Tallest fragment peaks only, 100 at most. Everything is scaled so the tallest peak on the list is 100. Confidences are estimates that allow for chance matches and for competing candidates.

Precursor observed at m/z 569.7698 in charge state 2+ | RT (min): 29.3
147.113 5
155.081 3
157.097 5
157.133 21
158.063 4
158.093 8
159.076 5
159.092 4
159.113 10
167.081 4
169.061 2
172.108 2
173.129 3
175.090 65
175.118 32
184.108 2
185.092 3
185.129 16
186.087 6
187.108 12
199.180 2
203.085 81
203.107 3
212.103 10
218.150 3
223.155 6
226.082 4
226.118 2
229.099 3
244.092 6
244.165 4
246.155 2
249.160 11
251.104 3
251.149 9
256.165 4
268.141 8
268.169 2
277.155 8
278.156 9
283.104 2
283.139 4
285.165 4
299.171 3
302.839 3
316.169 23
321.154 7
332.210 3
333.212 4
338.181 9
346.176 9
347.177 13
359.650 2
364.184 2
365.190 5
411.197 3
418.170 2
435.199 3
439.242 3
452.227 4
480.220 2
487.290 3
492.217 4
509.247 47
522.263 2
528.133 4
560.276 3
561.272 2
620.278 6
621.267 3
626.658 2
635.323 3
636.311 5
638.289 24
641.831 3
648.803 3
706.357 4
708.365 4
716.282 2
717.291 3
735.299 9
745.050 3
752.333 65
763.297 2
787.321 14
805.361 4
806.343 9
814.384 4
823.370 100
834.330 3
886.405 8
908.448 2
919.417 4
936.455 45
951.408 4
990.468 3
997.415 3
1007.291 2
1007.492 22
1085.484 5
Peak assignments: 175.12 (y(1)), 338.18 (y(2)), 452.23 (y(3)), 509.25 (y(4)), 638.29 (y(5)), 752.33 (y(6)), 823.37 (y(7)), 936.46 (y(8)), 1007.49 (y(9)), 203.09 (b(2)), 316.17 (b(3)), 158.09 (y(1)-17), 321.15 (y(2)-17), 435.20 (y(3)-17), 492.22 (y(4)-17), 620.28 (y(5)-18), 621.27 (y(5)-17), 735.30 (y(6)-17), 805.36 (y(7)-18), 806.34 (y(7)-17), 990.47 (y(9)-17), 175.09 (a(2)), 157.13 (int AL-28), 185.13 (int AL), 186.09 (int AN), 226.08 (int NE-18), 244.09 (int NE), 256.17 (int ALA), 299.17 (int LAN)
Putative IDs:
#1 MALANEGNYR 99%
PTMs: none; Calculated mass: 1137.5237 Da; Species: Homo sapiens; Neutral mass: 1137.525 Da; Order not shown by the fragments: none

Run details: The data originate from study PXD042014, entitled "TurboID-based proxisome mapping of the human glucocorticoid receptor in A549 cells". Sample from Homo sapiens. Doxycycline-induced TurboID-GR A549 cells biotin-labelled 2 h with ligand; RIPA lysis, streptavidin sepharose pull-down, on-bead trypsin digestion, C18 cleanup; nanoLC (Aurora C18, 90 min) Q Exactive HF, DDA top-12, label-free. Recorded for this sample: strain: A549; material: cells; extract: streptavidin pull-down of biotinylated proteins. The peptides result from digestion with trypsin. Instrument used: Q Exactive HF. Fragmentation used: HCD.